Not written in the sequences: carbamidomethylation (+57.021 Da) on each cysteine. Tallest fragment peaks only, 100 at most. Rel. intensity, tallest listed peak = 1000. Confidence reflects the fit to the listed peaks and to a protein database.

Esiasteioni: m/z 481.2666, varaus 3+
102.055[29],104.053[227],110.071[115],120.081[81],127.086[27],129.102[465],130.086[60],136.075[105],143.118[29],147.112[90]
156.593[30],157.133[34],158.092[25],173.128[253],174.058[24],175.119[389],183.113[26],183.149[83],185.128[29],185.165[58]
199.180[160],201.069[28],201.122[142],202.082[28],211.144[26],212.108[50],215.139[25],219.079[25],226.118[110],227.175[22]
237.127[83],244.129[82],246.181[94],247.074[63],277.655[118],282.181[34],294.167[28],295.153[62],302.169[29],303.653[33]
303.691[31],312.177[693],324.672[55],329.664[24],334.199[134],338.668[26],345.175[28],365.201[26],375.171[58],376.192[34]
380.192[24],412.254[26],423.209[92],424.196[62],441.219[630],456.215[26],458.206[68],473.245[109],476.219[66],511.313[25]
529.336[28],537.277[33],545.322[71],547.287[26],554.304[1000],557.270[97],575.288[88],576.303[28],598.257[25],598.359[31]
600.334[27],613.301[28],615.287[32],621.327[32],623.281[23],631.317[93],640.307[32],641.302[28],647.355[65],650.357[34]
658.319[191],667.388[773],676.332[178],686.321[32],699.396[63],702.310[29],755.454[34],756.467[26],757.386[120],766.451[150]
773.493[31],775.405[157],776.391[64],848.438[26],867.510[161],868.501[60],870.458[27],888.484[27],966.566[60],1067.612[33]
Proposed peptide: MDKTVTVLIEHR (confidence 99%)
Molecular formula: C62H108N18O19S | Calculated monoisotopic mass: 1440.7759 Da | Precursor mass error: +1.4 ppm | Explained intensity: 72% | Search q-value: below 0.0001 | Neutral mass: 1440.778 Da | Order not shown by the fragments: M1-D2
Fragment annotation:
imm(E): 102.06
imm(M): 104.05
imm(H): 110.07
y2++: 156.59
y1-NH3: 158.09
int(TV-CO): 173.13
y1: 175.12
int(TV-H2O): 183.11
int(LI-CO): 199.18
int(TV): 201.12
y3-H2O++: 212.11
a2: 219.08
int(LI): 227.18
int(DK): 244.13
b2: 247.07
y4++: 277.66
y2-H2O: 294.17
y2-NH3: 295.15
int(TVT): 302.17
y2: 312.18
b6-H2O++: 329.66
y5++: 334.20
b6++: 338.67
int(DKT): 345.18
b3: 375.17
int(IEH): 380.19
y3-H2O: 423.21
y3-NH3: 424.20
y3: 441.22
b4-H2O: 458.21
b4: 476.22
y4-NH3: 537.28
a5: 547.29
y4: 554.30
b5-H2O: 557.27
b5: 575.29
y10++: 598.36
y11-NH3++: 647.36
y5-NH3: 650.36
b6-H2O: 658.32
y5: 667.39
b6: 676.33
b7-H2O: 757.39
y6: 766.45
b7: 775.41
y7: 867.51
b8: 888.48
y8: 966.57
y9: 1067.61
Looks chimeric with: DGKVSLVIGTPGGSR, charge 3, m/z 481.61; its peaks: y4 376.19, y5 473.25, b6 600.33, y7 631.32

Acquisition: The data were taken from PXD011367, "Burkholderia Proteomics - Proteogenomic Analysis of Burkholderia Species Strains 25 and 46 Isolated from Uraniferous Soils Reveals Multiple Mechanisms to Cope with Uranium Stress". Taxon: Burkholderia sp. H5.7(2011). Digestion: trypsin. Analysis was carried out on Q Exactive.